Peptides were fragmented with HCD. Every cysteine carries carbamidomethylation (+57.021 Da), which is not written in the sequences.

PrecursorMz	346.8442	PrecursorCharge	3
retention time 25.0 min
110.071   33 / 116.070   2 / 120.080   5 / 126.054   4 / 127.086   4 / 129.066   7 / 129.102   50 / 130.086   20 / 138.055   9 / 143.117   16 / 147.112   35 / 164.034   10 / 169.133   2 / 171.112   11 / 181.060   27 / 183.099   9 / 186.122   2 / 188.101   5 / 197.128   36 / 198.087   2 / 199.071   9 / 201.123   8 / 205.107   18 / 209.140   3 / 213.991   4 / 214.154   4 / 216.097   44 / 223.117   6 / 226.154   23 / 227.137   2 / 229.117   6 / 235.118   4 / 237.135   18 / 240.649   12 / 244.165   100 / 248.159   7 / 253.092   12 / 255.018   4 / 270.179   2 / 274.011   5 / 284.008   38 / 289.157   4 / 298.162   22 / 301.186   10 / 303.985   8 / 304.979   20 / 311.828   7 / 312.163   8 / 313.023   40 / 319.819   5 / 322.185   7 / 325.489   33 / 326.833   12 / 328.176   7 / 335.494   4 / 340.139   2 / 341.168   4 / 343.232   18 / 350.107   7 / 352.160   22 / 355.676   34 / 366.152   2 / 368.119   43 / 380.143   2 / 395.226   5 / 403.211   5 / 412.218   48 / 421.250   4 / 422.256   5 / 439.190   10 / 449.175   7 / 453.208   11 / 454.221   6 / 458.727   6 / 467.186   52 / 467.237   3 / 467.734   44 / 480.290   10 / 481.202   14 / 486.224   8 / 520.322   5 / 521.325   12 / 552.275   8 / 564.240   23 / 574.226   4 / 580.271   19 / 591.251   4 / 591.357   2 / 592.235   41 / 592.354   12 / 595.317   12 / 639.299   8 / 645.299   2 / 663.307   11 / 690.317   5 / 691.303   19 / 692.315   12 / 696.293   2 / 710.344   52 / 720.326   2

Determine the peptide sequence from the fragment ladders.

The precursor at m/z 346.8442, charge 3+, has a neutral mass of 1037.511 Da.

In the y series, reading runs from the C-terminus and begins at water plus a proton (19.018):
y1 147.112: +128.094 = K
y2 244.165: +97.053 = P
y3 343.232: +99.067 = V
y4 480.290: +137.058 = H
y5 595.317: +115.027 = D
y6 710.344: +115.027 = D
Taking the last y ion from MH+ leaves 328.17 = a gap, not read here

The b-ion series, read from the N-terminus, with a start of 1.007 (one proton):
b2 216.097: +215.090 = a gap, perhaps N + T, or Q + S
b 696.293: +480.196 = a gap, not read here
What is left from the last b ion to MH+ less water: 324.21 = a gap, not read here

Given the precursor mass, the b ion at 216.097 and the y ion at 710.344 break bonds that are 113.08 apart: L/I

These steps get as far as <gap 215.090>LDDHVPK, leaving the gaps open. L stands for leucine or isoleucine, which have the same mass.

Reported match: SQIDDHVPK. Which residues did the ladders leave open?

The gap of 215.090 is SQ, calculated 215.091.
Peptide mass: 1037.514 Da (calculated).

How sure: near certain
Identified fragments: 147.112 is y1 | 244.165 is y2 | 343.232 is y3 | 480.290 is y4 | 240.649 is y4²⁺ | 595.317 is y5 | 298.162 is y5²⁺ | 710.344 is y6 | 355.676 is y6²⁺ | 412.218 is y7²⁺ | 216.097 is b2 | 696.293 is b6 | 129.102 is y1-H2O | 130.086 is y1-NH3 | 226.154 is y2-H2O | 227.137 is y2-NH3 | 289.157 is y5-H2O²⁺ | 403.211 is y7-H2O²⁺ | 467.237 is y8-H2O²⁺ | 467.734 is y8-NH3²⁺ | 198.087 is b2-H2O | 199.071 is b2-NH3 | 340.139 is b6-NH3²⁺ | 188.101 is a2 | 301.186 is a3 | 341.168 is p-NH3³⁺ | 352.160 is internal-DHV | 368.119 is internal-DDH | 467.186 is internal-DDHV | 481.202 is internal-IDDH | 110.071 is immonium H